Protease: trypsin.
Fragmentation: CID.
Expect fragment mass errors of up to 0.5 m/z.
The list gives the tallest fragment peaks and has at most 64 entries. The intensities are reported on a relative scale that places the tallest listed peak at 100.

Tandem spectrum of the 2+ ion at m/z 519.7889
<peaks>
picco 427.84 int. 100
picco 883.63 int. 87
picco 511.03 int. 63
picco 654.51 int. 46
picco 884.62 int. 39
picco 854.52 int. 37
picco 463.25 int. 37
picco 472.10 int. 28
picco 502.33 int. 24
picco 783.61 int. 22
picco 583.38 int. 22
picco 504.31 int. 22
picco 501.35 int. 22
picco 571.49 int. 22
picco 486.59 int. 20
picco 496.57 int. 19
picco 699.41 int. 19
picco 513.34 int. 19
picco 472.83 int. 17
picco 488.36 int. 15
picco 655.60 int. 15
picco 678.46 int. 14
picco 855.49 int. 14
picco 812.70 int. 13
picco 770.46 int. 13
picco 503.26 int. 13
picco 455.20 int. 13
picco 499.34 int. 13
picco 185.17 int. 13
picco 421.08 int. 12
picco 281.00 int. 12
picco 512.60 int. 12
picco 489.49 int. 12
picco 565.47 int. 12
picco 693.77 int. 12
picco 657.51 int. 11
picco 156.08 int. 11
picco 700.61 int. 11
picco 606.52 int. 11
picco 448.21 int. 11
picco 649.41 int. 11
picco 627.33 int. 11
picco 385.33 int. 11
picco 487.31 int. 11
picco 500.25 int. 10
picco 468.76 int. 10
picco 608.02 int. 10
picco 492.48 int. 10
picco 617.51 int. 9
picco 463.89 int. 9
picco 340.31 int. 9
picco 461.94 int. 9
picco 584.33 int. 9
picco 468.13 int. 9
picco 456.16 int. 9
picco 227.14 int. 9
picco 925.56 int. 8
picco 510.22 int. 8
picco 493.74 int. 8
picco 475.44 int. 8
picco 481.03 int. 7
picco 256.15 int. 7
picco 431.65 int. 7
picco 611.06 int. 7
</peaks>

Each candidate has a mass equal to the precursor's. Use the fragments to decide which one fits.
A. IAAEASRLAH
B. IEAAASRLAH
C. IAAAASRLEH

Which one? A, IAAEASRLAH. Number of matched b and y ions: 18 for A, 13 for B and 9 for C.

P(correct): 0.99
Explained peaks: y1 156.08, y2 227.14, y3 340.31, y4 496.57, y5 583.38, y6 654.51, y7 783.61, y8 854.52, y8²⁺ 427.84, y9 925.56, y9²⁺ 463.25, b2 185.17, b3 256.15, b4 385.33, b7 699.41, b8 812.70, b9 883.63, y5-H2O 565.47, prec-H2O²⁺ 511.03, y5 isotope 584.33, y6 isotope 655.60, y8 isotope 855.49, b9 isotope 884.62